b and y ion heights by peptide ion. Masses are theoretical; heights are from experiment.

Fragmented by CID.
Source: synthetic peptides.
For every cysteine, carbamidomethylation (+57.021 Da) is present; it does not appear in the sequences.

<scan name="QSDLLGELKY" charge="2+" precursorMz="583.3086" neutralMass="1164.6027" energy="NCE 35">
<mzs>182.08 216.10 310.18 331.12 423.26 444.21 492.77 552.30 557.29 609.32 614.31 722.41 743.36 835.49 856.44 950.52 984.54 1037.55</mzs>
<intensities>160 30 210 40 380 60 170 90 120 999 20 360 130 70 330 120 120 30</intensities>
<annotation>"y(1)" "b(2)" "y(2)" "b(3)" "y(3)" "b(4)" "b(9)++" "y(4)" "b(5)" "y(5)" "b(6)" "y(6)" "b(7)" "y(7)" "b(8)" "y(8)" "b(9)" "y(9)"</annotation>
</scan>

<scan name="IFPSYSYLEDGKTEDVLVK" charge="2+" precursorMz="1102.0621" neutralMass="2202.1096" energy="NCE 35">
<mzs>359.27 458.33 573.36 608.31 702.40 798.41 803.45 858.40 873.40 879.94 923.46 931.55 971.99 979.48 988.57 1029.01 1045.52 1215.56 1232.64 1345.72 1400.67 1508.78 1595.82 1630.76 1745.79 1758.88 1844.86 1845.91 1942.96 1957.94</mzs>
<intensities>10 40 20 10 10 20 40 30 10 10 30 20 999 10 150 10 60 50 70 60 20 40 50 20 40 10 20 10 20 20</intensities>
<annotation>"y(3)" "y(4)" "y(5)" "b(5)" "y(6)" "y(14)++" "y(7)" "b(7)" "b(15)++" "y(15)++" "y(16)++" "y(8)" "y(17)++" "b(17)++" "y(9)" "b(18)++" "y(18)++" "b(10)" "y(11)" "y(12)" "b(12)" "y(13)" "y(14)" "b(14)" "b(15)" "y(15)" "b(16)" "y(16)" "y(17)" "b(17)"</annotation>
</scan>

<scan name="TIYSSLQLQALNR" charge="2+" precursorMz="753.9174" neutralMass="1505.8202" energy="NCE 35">
<mzs>289.16 378.20 402.25 465.23 473.28 521.80 552.27 601.34 646.85 665.35 714.43 793.41 842.48 906.49 955.57 1034.55 1042.60 1105.59 1129.63 1218.67 1292.70 1332.72</mzs>
<intensities>240 60 170 20 769 10 30 529 999 130 390 150 360 270 160 390 120 180 170 280 120 60</intensities>
<annotation>"y(2)" "b(3)" "y(3)" "b(4)" "y(4)" "y(9)++" "b(5)" "y(5)" "y(11)++" "b(6)" "y(6)" "b(7)" "y(7)" "b(8)" "y(8)" "b(9)" "y(9)" "b(10)" "y(10)" "b(11)" "y(11)" "b(12)"</annotation>
</scan>